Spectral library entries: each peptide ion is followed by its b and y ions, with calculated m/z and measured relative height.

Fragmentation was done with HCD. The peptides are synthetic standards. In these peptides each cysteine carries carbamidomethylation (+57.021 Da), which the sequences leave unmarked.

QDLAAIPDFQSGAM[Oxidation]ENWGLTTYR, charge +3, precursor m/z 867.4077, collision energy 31
175.119 26 y(1)+
244.093 40 b(2)+
338.182 23 y(2)+
357.177 46 b(3)+
428.214 24 b(4)+
439.230 19 y(3)+
499.251 65 b(5)+
540.278 63 y(4)+
612.335 35 b(6)+
643.795 2 y(10)++
653.362 11 y(5)+
679.314 4 y(11)++
710.383 100 y(6)+
751.341 1 y(13)++
815.370 1 y(14)++
824.415 5 b(8)+
888.904 4 y(15)++
896.462 44 y(7)+
994.944 18 y(17)++
1010.505 25 y(8)+
1099.542 2 b(10)+
1122.523 6 y(20)++
1139.548 24 y(9)+
1243.595 1 b(12)+
1286.583 11 y(10)+
1314.632 1 b(13)+
1357.620 6 y(11)+
1414.642 8 y(12)+
1501.674 22 y(13)+
1590.710 1 b(15)+
1629.733 1 y(14)+
1776.801 1 y(15)+

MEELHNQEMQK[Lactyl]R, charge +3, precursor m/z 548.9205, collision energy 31
175.119 70 y(1)+
261.090 62 b(2)+
317.671 2 y(4)++
375.235 17 y(2)+
377.663 1 b(6)++
390.133 5 b(3)+
441.692 3 b(7)++
446.221 2 y(6)++
503.217 4 b(4)+
503.294 50 y(3)+
506.214 8 b(8)++
571.734 2 b(9)++
571.772 84 y(8)++
628.314 55 y(9)++
634.334 65 y(4)+
692.836 47 y(10)++
754.319 14 b(6)+
757.357 100 y(11)++
763.377 58 y(5)+
882.377 8 b(7)+
891.435 28 y(6)+
1005.478 75 y(7)+
1011.420 5 b(8)+
1142.537 8 y(8)+
1255.621 5 y(9)+

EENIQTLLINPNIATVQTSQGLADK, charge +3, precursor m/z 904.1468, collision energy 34
147.113 18 y(1)+
259.092 34 b(2)+
262.140 21 y(2)+
333.177 29 y(3)+
373.135 52 b(3)+
446.261 12 y(4)+
474.243 3 y(9)++
486.219 20 b(4)+
503.282 39 y(5)+
631.341 13 y(6)+
715.326 13 b(6)+
718.373 51 y(7)+
771.910 10 y(15)++
819.421 67 y(8)+
828.410 24 b(7)+
941.494 25 b(8)+
947.479 71 y(9)+
1046.548 49 y(10)+
1054.578 9 b(9)+
1147.595 81 y(11)+
1168.621 9 b(10)+
1218.632 100 y(12)+
1331.717 17 y(13)+
1445.759 6 y(14)+
1542.812 24 y(15)+
1656.855 6 y(16)+

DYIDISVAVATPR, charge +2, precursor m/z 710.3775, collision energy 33
175.119 19 y(1)+
272.172 17 y(2)+
279.098 68 b(2)+
357.219 4 y(7)++
373.219 17 y(3)+
392.182 20 b(3)+
444.257 18 y(4)+
457.277 16 y(9)++
507.209 26 b(4)+
543.325 21 y(5)+
614.362 47 y(6)+
620.293 2 b(5)+
707.325 2 b(6)+
713.430 27 y(7)+
800.462 100 y(8)+
913.547 34 y(9)+
1028.573 71 y(10)+
1141.658 19 y(11)+

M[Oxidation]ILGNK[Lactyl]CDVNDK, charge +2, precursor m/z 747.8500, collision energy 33
147.113 70 y(1)+
261.127 100 b(2)+
262.140 38 y(2)+
374.211 98 b(3)+
376.183 58 y(3)+
475.251 54 y(4)+
590.278 32 y(5)+
1121.489 30 y(9)+

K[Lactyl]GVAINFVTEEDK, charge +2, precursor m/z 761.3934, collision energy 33
147.113 12 y(1)+
258.145 57 b(2)+
262.140 16 y(2)+
357.213 100 b(3)+
391.182 9 y(3)+
428.250 24 b(4)+
520.225 15 y(4)+
621.273 39 y(5)+
720.341 18 y(6)+
802.446 4 b(7)+
867.409 21 y(7)+
981.452 51 y(8)+
1094.536 39 y(9)+
1165.573 48 y(10)+
1264.642 13 y(11)+
1321.663 17 y(12)+

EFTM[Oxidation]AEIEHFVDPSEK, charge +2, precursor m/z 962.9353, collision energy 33
147.113 8 y(1)+
276.155 11 y(2)+
277.118 8 b(2)+
363.187 13 y(3)+
378.166 5 b(3)+
460.240 100 y(4)+
525.201 2 b(4)+
575.267 11 y(5)+
596.238 3 b(5)+
674.336 5 y(6)+
700.838 2 y(12)++
725.281 3 b(6)+
774.356 3 y(13)++
821.404 10 y(7)+
824.880 3 y(14)++
838.365 2 b(7)+
958.463 12 y(8)+
967.408 2 b(8)+
1087.505 11 y(9)+
1104.467 4 b(9)+
1200.589 11 y(10)+
1251.535 4 b(10)+
1329.632 8 y(11)+
1350.604 3 b(11)+
1400.669 10 y(12)+
1465.630 9 b(12)+
1547.705 2 y(13)+
1649.715 1 b(14)+

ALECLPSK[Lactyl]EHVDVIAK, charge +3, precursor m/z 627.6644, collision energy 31
147.113 38 y(1)+
166.121 1 y(3)++
185.128 65 b(2)+
218.150 18 y(2)+
314.171 11 b(3)+
331.234 8 y(3)+
391.232 2 y(7)++
430.302 9 y(4)+
455.753 2 y(8)++
474.202 2 b(4)+
550.768 1 b(9)++
555.811 7 y(9)++
599.327 24 y(10)++
619.298 2 b(10)++
644.398 3 y(6)+
647.854 100 y(11)++
668.832 1 b(11)++
704.396 30 y(12)++
775.880 3 b(13)++
781.457 9 y(7)+
784.411 1 y(13)++
848.932 2 y(14)++
867.940 2 b(15)++
910.499 11 y(8)+
1110.615 3 y(9)+
1197.647 2 y(10)+
1294.700 22 y(11)+
1407.784 1 y(12)+

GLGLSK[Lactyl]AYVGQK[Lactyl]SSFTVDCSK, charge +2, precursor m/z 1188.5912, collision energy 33
147.113 33 y(1)+
171.113 38 b(2)+
228.134 100 b(3)+
234.145 20 y(2)+
341.218 16 b(4)+
428.250 23 b(5)+
699.404 18 b(7)+

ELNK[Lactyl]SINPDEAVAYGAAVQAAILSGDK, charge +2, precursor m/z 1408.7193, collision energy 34
147.113 14 y(1)+
243.134 18 b(2)+
262.140 10 y(2)+
319.161 27 y(3)+
357.177 29 b(3)+
406.193 97 y(4)+
519.277 100 y(5)+
557.293 62 b(4)+
632.361 54 y(6)+
644.325 26 b(5)+
703.398 56 y(7)+
757.409 13 b(6)+
774.436 55 y(8)+
837.404 9 b(15)++
871.452 15 b(7)+
902.494 58 y(9)+
973.497 6 y(20)++
1001.563 38 y(10)+
1072.600 43 y(11)+
1143.637 16 y(12)+
1200.658 77 y(13)+
1212.574 4 b(10)+
1283.611 4 b(11)+
1363.722 44 y(14)+
1382.680 3 b(12)+
1434.759 58 y(15)+
1533.827 19 y(16)+
1604.864 13 y(17)+
1733.907 7 y(18)+
1848.934 3 y(19)+
1945.987 17 y(20)+